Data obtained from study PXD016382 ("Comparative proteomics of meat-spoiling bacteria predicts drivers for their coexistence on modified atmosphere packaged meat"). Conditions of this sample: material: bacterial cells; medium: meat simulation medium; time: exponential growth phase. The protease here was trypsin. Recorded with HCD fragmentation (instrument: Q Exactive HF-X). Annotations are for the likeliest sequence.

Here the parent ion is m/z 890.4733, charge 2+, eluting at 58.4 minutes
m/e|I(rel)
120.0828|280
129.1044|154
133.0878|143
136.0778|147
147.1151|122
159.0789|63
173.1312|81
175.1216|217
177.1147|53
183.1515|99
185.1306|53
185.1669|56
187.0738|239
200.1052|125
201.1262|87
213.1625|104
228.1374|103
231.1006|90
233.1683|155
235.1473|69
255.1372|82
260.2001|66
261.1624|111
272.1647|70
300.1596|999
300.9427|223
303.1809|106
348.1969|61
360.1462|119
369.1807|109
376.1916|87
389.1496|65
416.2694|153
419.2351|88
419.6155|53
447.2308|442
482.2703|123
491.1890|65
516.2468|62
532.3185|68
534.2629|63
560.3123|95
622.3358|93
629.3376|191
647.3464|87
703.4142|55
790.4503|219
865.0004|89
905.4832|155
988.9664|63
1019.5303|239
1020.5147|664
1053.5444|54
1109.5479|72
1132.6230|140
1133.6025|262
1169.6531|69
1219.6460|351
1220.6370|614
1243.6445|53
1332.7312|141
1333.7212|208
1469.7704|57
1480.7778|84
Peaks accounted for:
175.1216: y1 +R
303.1809: y2 +Q
416.2694: y3 +I
703.4142: y6 +TSV
790.4503: y7 +S
905.4832: y8 +D
1020.5147: y9 +N(deam)
1133.6025: y10 +I
1220.6370: y11 +S
1333.7212: y12 +L
1480.7778: y13 +F
187.0738: b2 +DA
300.1596: b3 +L
447.2308: b4 +F
560.3123: b5 +L
647.3464: b6 +S
629.3376: b6-18
159.0789: a2
272.1647: a3
419.2351: a4
532.3185: a5
173.1312: int. LS-28
185.1306: int. AL
185.1669: int. VI-28
201.1262: int. LS
213.1625: int. VI
233.1683: int. LF-28
261.1624: int. LF
348.1969: int. FLS
120.0828: imm(F)
Assignment: DALFLSIN(deam)DSTSVIQR (98%)
Mods: deamidation on N8 | Monoisotopic mass: 1778.9050 Da | Error: +15.2 ppm | Backbone bonds with an ion: 12 of 15 | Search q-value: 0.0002 | Precursor neutral mass: 1778.932 Da